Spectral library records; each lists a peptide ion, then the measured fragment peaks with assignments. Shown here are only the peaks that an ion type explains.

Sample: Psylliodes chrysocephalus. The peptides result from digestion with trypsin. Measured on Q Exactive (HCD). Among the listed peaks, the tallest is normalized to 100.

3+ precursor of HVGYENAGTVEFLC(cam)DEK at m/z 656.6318
136.076 37 Imm-Y
147.113 20 y1
173.128 28 internal TV-CO
201.124 24 internal TV
209.140 34 a2
229.119 17 internal VE
237.135 35 b2
258.144 22 y2-H2O
276.066 10 internal C(cam)D
276.154 26 y2
350.656 14 b6(2+)
386.176 14 b7(2+)
389.150 9 internal LC(cam)D
391.183 22 y3
456.205 22 b9-H2O(2+)
457.217 24 b4
465.211 9 b9(2+)
505.735 19 b10-H2O(2+)
551.213 75 y4
570.261 17 b11-H2O(2+)
586.259 27 b5
590.274 9 y10-H2O(2+)
664.297 48 y5
700.303 66 b6
771.342 28 b7
811.365 88 y6
828.358 34 b8
829.373 13 y14-NH3(2+)
911.403 52 b16(2+)
922.403 23 y7-H2O
929.414 26 b9
940.408 100 y7
1028.485 10 b10
1039.477 32 y8
1140.521 12 y9
1157.528 12 b11
1179.533 17 y10-H2O
1197.554 11 y10
Conf.: very strong

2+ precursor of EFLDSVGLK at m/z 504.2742
72.081 9 Imm-V
84.045 4 Imm-E-H2O
84.082 6 Imm-K-NH3
86.097 100 Imm-L/I
102.055 5 a1
120.081 31 Imm-F
129.102 12 y1-H2O
130.086 10 y1-NH3
147.113 17 y1
201.123 4 internal LD-CO
229.118 8 internal LD
233.164 5 internal FL-CO
244.128 3 internal SVG
249.123 36 a2
259.107 11 b2-H2O
260.196 4 y2
261.157 3 internal FL
277.118 11 b2
317.218 22 y3
357.211 3 y7-H2O(2+)
359.155 6 internal DSVG
366.217 4 y7(2+)
372.191 4 b3-H2O
416.288 7 y4
487.217 2 b4-H2O
600.333 5 y6-H2O
618.346 56 y6
713.413 2 y7-H2O
731.430 34 y7
878.502 1 y8
Conf.: very strong